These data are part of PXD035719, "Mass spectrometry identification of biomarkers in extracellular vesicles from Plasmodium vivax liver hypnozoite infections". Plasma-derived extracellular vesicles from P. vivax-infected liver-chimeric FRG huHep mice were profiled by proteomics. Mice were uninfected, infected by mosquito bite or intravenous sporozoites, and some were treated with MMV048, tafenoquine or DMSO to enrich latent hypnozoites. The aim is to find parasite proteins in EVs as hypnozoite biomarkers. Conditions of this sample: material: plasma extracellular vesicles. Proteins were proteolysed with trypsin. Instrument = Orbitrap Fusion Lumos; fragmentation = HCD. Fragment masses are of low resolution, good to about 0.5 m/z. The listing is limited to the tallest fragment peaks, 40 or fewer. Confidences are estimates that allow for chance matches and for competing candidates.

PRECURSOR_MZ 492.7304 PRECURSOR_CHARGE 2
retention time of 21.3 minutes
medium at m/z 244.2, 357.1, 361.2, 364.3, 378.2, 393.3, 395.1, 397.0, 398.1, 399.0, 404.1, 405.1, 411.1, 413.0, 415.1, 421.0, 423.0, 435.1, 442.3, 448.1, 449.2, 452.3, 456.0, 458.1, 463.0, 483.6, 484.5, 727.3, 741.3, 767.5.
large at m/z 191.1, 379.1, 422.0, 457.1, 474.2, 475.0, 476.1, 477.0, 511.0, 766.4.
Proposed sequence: AFYEHAPK and a sodium ion in place of a proton (+21.982 Da), position not fixed by the fragments (prob. 90%)
Neutral mass: 983.446 Da
What each peak is: y_2 at 244.2 | y_4 at 452.3 | y_6 at 766.4 | y_7^2 at 457.1 | b_6 at 741.3 | b_3-H2O at 364.3 | a_2 at 191.1 | p-H2O^2 at 483.6 | y_6 M+1 at 767.5